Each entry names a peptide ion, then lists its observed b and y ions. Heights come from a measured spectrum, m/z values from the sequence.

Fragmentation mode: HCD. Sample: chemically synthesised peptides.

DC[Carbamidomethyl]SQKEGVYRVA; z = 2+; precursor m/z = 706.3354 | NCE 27
mz[276.065]=25 "b2"
mz[508.288]=25 "y4"
mz[568.807]=25 "y10^2"
mz[612.277]=25 "b10^2"
mz[648.822]=100 "y11^2"
mz[661.812]=25 "b11^2"
mz[664.378]=50 "y6"
mz[748.293]=25 "b6"
mz[793.420]=62 "y7"
mz[921.515]=38 "y8"
mz[1136.606]=12 "y10"

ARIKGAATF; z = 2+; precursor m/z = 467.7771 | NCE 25
mz[166.086]=30 "y1"
mz[228.146]=7 "b2"
mz[267.134]=68 "y2"
mz[299.195]=4 "b6^2"
mz[334.714]=23 "b7^2"
mz[338.171]=5 "y3"
mz[341.230]=7 "b3"
mz[385.238]=100 "b8^2"
mz[469.325]=16 "b4"
mz[526.346]=4 "b5"
mz[594.325]=2 "y6"
mz[597.383]=20 "b6"
mz[668.420]=52 "b7"
mz[707.409]=4 "y7"
mz[769.468]=11 "b8"

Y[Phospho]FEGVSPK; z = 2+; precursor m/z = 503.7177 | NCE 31
mz[147.113]=33 "y1"
mz[244.166]=60 "y2"
mz[331.198]=68 "y3"
mz[382.203]=2 "y7^2"
mz[391.105]=29 "b2"
mz[430.266]=5 "y4"
mz[487.287]=84 "y5"
mz[520.148]=7 "b3"
mz[577.169]=4 "b4"
mz[616.330]=100 "y6"
mz[763.398]=24 "y7"

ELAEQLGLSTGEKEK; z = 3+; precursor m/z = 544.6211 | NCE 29
mz[147.113]=8 "y1"
mz[243.134]=14 "b2"
mz[276.155]=5 "y2"
mz[314.171]=4 "b3"
mz[346.185]=6 "y6^2"
mz[389.701]=20 "y7^2"
mz[404.250]=7 "y3"
mz[446.243]=7 "y8^2"
mz[474.753]=60 "y9^2"
mz[531.295]=62 "y10^2"
mz[533.293]=5 "y4"
mz[571.272]=2 "b5"
mz[590.314]=20 "y5"
mz[595.325]=48 "y11^2"
mz[659.846]=49 "y12^2"
mz[691.362]=24 "y6"
mz[695.365]=100 "y13^2"
mz[741.378]=3 "b7"
mz[751.907]=5 "y14^2"
mz[778.394]=62 "y7"
mz[891.478]=14 "y8"
mz[948.500]=59 "y9"
mz[1061.584]=21 "y10"

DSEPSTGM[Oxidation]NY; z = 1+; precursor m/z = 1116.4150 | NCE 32
mz[203.066]=3 "b2"
mz[296.124]=19 "y2"
mz[332.109]=6 "b3"
mz[429.162]=4 "b4"
mz[443.159]=16 "y3"
mz[500.181]=8 "y4"
mz[601.229]=15 "y5"
mz[617.241]=4 "b6"
mz[674.263]=4 "b7"
mz[688.261]=4 "y6"
mz[785.313]=100 "y7"
mz[821.298]=6 "b8"

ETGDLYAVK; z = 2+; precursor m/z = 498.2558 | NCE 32
mz[147.113]=87 "y1"
mz[231.098]=10 "b2"
mz[246.181]=52 "y2"
mz[297.186]=3 "y5^2"
mz[317.218]=81 "y3"
mz[383.211]=1 "y7^2"
mz[403.146]=1 "b4"
mz[433.735]=5 "y8^2"
mz[480.282]=100 "y4"
mz[593.366]=68 "y5"
mz[708.393]=27 "y6"
mz[765.414]=96 "y7"
mz[866.462]=12 "y8"

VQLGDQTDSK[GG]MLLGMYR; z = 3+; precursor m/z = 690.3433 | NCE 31
mz[175.119]=18 "y1"
mz[228.134]=89 "b2"
mz[338.182]=14 "y2"
mz[341.218]=11 "b3"
mz[469.223]=6 "y3"
mz[526.244]=100 "y4"
mz[606.815]=5 "y9^2"
mz[639.328]=80 "y5"
mz[641.325]=9 "b6"
mz[752.412]=48 "y6"
mz[778.882]=5 "y12^2"
mz[836.395]=9 "y13^2"
mz[864.906]=30 "y14^2"
mz[883.453]=54 "y7"
mz[944.432]=5 "b9"
mz[1125.591]=8 "y8"
mz[1212.623]=20 "y9"
mz[1327.650]=15 "y10"
mz[1428.697]=12 "y11"
mz[1430.694]=6 "b12"

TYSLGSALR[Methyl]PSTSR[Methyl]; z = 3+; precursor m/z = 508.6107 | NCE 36
mz[189.135]=9 "y1"
mz[265.118]=10 "b2"
mz[352.150]=3 "b3"
mz[422.754]=1 "y7^2"
mz[458.272]=2 "y8^2"
mz[501.788]=5 "y9^2"
mz[530.299]=36 "y10^2"
mz[530.793]=13 "b10^2"
mz[561.299]=20 "y5"
mz[586.841]=20 "y11^2"
mz[630.357]=100 "y12^2"
mz[711.889]=6 "y13^2"

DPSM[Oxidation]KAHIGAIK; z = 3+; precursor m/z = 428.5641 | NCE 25
mz[147.113]=30 "y1"
mz[213.087]=13 "b2"
mz[300.119]=4 "b3"
mz[319.703]=9 "y6^2"
mz[355.221]=4 "y7^2"
mz[388.255]=26 "y4"
mz[392.176]=13 "b7^2"
mz[419.269]=9 "y8^2"
mz[448.718]=9 "b8^2"
mz[492.787]=22 "y9^2"
mz[501.340]=22 "y5"
mz[512.748]=30 "b10^2"
mz[536.303]=100 "y10^2"
mz[569.290]=13 "b11^2"
mz[584.829]=22 "y11^2"
mz[638.398]=4 "y6"

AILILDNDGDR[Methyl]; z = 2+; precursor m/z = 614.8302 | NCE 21
mz[185.128]=29 "b2"
mz[189.135]=2 "y1"
mz[298.213]=66 "b3"
mz[361.183]=4 "y3"
mz[409.686]=3 "y7^2"
mz[411.297]=48 "b4"
mz[466.228]=13 "y8^2"
mz[476.210]=4 "y4"
mz[522.770]=64 "y9^2"
mz[524.381]=17 "b5"
mz[579.312]=3 "y10^2"
mz[590.253]=12 "y5"
mz[639.408]=4 "b6"
mz[705.280]=61 "y6"
mz[818.364]=100 "y7"
mz[931.448]=44 "y8"
mz[1044.532]=24 "y9"

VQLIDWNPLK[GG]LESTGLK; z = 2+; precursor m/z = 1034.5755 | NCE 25
mz[228.134]=52 "b2"
mz[317.218]=5 "y3"
mz[341.218]=67 "b3"
mz[454.302]=24 "b4"
mz[505.298]=17 "y5"
mz[569.329]=23 "b5"
mz[634.341]=15 "y6"
mz[747.425]=30 "y7"
mz[755.409]=19 "b6"
mz[807.928]=7 "y13^2"
mz[864.470]=18 "y14^2"
mz[869.452]=26 "b7"
mz[921.012]=31 "y15^2"
mz[985.041]=7 "y16^2"
mz[989.563]=12 "y8"
mz[1079.588]=7 "b9"
mz[1199.699]=100 "y10"
mz[1313.742]=44 "y11"
mz[1499.822]=26 "y12"
mz[1614.849]=41 "y13"
mz[1727.933]=13 "y14"
mz[1841.017]=7 "y15"

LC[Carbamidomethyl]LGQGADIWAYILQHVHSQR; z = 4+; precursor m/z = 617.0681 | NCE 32
mz[175.119]=5 "y1"
mz[264.138]=1 "y4^2"
mz[274.122]=26 "b2"
mz[303.178]=3 "y2"
mz[382.202]=7 "y6^2"
mz[387.206]=8 "b3"
mz[390.210]=18 "y3"
mz[427.567]=3 "y10^3"
mz[444.228]=3 "b4"
mz[446.231]=6 "y7^2"
mz[451.246]=1 "y11^3"
mz[502.773]=31 "y8^2"
mz[513.272]=3 "y12^3"
mz[527.268]=32 "y4"
mz[559.315]=31 "y9^2"
mz[572.286]=10 "b5"
mz[626.337]=19 "y5"
mz[629.308]=7 "b6"
mz[640.847]=81 "y10^2"
mz[676.365]=100 "y11^2"
mz[700.345]=5 "b7"
mz[763.396]=32 "y6"
mz[764.385]=11 "b20^3"
mz[769.405]=74 "y12^2"
mz[815.372]=38 "b8"
mz[825.947]=7 "y13^2"
mz[883.460]=15 "y14^2"
mz[891.454]=24 "y7"
mz[918.979]=3 "y15^2"
mz[928.456]=16 "b9"
mz[947.490]=12 "y16^2"
mz[1004.538]=20 "y8"
mz[1011.519]=3 "y17^2"
mz[1040.030]=7 "y18^2"
mz[1117.623]=6 "y9"
mz[1185.572]=2 "b11"
mz[1280.686]=3 "y10"
mz[1351.723]=1 "y11"
mz[1537.802]=1 "y12"

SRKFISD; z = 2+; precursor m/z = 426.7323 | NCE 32
mz[134.045]=33 "y1"
mz[221.077]=100 "y2"
mz[244.140]=11 "b2"
mz[260.156]=21 "b4^2"
mz[316.698]=18 "b5^2"
mz[360.214]=17 "b6^2"
mz[372.235]=23 "b3"
mz[519.304]=71 "b4"
mz[632.388]=64 "b5"

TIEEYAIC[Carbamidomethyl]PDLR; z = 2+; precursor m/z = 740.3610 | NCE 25
mz[175.119]=5 "y1"
mz[215.139]=44 "b2"
mz[288.203]=27 "y2"
mz[344.182]=20 "b3"
mz[387.202]=2 "y6^2"
mz[403.230]=3 "y3"
mz[473.224]=25 "b4"
mz[500.283]=47 "y4"
mz[504.253]=5 "y8^2"
mz[633.295]=6 "y10^2"
mz[636.288]=9 "b5"
mz[660.313]=100 "y5"
mz[707.325]=19 "b6"
mz[773.397]=66 "y6"
mz[820.409]=7 "b7"
mz[844.435]=77 "y7"
mz[980.439]=4 "b8"
mz[1007.498]=59 "y8"
mz[1136.541]=33 "y9"
mz[1265.583]=54 "y10"